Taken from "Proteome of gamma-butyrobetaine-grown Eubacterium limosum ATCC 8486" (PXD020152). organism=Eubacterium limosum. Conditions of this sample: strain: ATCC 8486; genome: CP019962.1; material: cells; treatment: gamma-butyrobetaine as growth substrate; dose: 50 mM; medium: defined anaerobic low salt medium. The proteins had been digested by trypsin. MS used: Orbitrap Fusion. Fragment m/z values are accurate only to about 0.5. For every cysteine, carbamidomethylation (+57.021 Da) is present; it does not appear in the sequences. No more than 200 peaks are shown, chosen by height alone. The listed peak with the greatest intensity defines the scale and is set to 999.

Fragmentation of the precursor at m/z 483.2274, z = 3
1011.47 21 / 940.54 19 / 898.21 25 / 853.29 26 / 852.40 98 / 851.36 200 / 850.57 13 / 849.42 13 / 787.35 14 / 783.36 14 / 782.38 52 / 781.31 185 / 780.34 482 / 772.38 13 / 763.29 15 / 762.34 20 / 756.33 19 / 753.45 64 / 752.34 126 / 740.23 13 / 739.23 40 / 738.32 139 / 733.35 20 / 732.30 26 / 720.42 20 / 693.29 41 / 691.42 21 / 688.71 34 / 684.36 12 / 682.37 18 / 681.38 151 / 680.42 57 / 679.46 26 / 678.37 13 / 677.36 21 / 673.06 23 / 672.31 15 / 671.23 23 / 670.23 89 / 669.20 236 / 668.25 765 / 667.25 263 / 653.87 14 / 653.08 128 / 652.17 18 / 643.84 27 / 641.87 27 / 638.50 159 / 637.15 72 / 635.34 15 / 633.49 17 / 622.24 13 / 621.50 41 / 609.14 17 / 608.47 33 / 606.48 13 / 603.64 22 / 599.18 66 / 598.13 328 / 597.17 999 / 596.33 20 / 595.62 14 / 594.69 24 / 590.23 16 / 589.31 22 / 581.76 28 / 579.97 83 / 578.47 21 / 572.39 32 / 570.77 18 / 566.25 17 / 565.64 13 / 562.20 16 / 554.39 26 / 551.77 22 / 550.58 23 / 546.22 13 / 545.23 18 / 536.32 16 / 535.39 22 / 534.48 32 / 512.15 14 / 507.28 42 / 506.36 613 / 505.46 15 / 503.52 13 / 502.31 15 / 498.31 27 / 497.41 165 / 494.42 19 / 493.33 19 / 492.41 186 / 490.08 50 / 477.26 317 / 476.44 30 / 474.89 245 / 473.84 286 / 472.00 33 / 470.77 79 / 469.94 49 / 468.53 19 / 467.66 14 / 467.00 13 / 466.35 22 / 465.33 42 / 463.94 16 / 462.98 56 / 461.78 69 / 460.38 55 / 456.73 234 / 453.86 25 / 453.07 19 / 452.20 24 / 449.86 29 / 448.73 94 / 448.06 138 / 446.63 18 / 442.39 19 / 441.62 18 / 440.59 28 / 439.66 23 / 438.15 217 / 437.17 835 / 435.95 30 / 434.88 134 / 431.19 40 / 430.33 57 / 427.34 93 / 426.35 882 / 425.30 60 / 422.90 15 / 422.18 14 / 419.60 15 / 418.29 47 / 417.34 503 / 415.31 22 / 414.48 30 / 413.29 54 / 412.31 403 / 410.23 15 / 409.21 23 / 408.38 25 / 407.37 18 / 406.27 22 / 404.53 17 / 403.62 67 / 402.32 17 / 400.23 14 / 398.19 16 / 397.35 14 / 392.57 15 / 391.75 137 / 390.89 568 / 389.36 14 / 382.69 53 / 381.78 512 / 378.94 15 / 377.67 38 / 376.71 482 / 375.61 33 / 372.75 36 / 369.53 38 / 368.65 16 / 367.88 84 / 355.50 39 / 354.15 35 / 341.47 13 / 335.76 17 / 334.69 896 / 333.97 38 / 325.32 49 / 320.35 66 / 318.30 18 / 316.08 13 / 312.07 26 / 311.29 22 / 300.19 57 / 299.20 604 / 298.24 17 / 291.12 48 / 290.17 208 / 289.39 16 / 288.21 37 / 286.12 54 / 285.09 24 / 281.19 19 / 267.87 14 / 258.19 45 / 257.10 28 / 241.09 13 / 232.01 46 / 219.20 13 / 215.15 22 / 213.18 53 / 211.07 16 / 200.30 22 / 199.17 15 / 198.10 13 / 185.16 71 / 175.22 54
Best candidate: ATDHELLACFDR [0.99]
Modifications: only the fixed ones
Calculated mass: 1446.6562 Da
Precursor error: +2.9 ppm
Share of listed intensity explained: 52%
Bonds covered: 7 of 11
From protein: Farnesyl diphosphate synthase (B2M23_08985, A0AAC9W342)
Protein positions: 14-25
Organism: Eubacterium limosum
Neutral mass: 1446.660 Da
Peak annotations: 290.17 = y2 | 299.20 = y4++ | 381.78 = b7-H2O++ or y9-H2O+++ | 390.89 = b7++ | 417.34 = b8-H2O++ | 426.35 = b8++ | 437.17 = y3 | 438.15 = y3 iso1 | 448.06 = y7++ | 477.26 = parent-H2O+++ | 497.41 = b9-H2O++ | 506.36 = b9++ | 579.97 = b10++ | 597.17 = y4 | 598.13 = y4 iso1 | 638.50 = y10++ | 667.25 = b6 | 668.25 = y5 | 669.20 = y5 iso1 | 780.34 = b7 | 851.36 = b8 | 852.40 = b8 iso1 | 1011.47 = b9